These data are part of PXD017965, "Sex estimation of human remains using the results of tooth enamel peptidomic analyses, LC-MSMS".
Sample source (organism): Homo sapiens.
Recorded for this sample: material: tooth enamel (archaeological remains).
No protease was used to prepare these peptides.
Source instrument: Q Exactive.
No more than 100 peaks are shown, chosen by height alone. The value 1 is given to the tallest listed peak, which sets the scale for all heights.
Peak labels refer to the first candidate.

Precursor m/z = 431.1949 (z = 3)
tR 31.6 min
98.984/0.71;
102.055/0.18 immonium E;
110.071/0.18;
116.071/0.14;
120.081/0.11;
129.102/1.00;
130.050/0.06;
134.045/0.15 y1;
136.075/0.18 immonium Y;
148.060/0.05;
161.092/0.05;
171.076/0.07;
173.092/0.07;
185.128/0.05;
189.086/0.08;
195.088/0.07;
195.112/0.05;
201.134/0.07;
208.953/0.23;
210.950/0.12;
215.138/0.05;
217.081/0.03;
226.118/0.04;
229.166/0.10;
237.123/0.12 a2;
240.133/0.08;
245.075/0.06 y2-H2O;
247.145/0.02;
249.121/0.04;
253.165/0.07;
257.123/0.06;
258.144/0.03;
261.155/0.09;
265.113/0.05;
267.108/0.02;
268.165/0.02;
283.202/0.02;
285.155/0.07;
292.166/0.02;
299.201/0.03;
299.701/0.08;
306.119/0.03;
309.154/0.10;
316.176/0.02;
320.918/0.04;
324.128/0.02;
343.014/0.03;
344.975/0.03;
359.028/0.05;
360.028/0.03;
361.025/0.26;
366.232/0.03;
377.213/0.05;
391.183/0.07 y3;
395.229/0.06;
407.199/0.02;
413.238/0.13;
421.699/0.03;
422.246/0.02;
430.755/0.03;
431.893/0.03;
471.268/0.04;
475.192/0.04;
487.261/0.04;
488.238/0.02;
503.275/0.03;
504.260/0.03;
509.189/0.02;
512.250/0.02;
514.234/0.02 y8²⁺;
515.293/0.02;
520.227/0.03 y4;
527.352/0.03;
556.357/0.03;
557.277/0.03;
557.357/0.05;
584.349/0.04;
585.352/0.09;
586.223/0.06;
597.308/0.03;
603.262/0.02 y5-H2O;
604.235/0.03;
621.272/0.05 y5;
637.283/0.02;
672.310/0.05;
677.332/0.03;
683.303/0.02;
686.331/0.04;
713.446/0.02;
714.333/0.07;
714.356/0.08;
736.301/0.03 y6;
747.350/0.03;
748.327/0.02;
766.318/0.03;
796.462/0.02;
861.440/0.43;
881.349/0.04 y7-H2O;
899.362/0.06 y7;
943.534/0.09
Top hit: TYKYDTEKED
Match probability: 90%
Share of listed intensity explained: 13%; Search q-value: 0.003; Protein match: Matrix metalloproteinase-20 (MMP20, O60882); Taxon: Homo sapiens; Measured neutral mass: 1290.563 Da